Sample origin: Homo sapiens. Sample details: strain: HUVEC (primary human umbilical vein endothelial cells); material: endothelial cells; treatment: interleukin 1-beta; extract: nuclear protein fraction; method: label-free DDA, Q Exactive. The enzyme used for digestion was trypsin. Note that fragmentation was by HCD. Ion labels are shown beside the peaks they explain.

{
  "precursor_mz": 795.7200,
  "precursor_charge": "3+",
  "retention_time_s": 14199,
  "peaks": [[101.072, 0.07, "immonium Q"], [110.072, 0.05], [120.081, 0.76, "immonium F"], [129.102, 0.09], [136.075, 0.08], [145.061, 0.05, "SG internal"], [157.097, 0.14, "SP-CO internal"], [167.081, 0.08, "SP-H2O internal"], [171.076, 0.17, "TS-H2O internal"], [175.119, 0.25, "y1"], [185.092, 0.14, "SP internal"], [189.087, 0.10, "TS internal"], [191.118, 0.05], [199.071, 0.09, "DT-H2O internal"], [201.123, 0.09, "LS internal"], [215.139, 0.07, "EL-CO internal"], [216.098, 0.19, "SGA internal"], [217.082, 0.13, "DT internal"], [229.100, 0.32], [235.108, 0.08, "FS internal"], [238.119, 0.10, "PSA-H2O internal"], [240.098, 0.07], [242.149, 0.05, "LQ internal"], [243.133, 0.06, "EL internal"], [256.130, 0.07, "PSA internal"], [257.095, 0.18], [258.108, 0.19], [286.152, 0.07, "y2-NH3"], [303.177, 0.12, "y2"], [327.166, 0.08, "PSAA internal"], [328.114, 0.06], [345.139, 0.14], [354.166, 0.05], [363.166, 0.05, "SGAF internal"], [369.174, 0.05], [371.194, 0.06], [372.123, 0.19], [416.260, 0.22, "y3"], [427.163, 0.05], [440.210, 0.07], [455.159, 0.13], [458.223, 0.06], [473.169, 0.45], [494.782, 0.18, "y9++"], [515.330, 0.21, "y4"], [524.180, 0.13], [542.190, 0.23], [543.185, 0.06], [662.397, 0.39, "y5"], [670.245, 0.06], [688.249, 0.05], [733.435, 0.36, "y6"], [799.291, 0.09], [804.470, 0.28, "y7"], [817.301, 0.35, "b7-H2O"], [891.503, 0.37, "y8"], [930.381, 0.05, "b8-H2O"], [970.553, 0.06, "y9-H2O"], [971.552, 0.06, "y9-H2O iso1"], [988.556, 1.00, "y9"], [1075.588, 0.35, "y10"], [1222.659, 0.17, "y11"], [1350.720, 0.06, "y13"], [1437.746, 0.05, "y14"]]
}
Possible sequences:
- C(cam)LDTSQ(deam)ELSGAFSPSAAFVLQR [probable]
- C(cam)LDTSQELSGAFSPSAAFVLQR picked at isotope +1 [outside chance]
The extra dalton could be deamidation or an isotope peak.
Chemical formula: C103H161N27O36S
Monoisotopic mass: 2384.1318 Da
Mass error: +2.7 ppm
Bonds covered: 13 of 21
Protein match: Fibronectin type III domain-containing protein 3B (FNDC3B, Q53EP0)
Residues: 1131-1152
Taxon: Homo sapiens
Neutral mass: 2384.138 Da
Order not shown by the fragments: C1-L8, G10-A11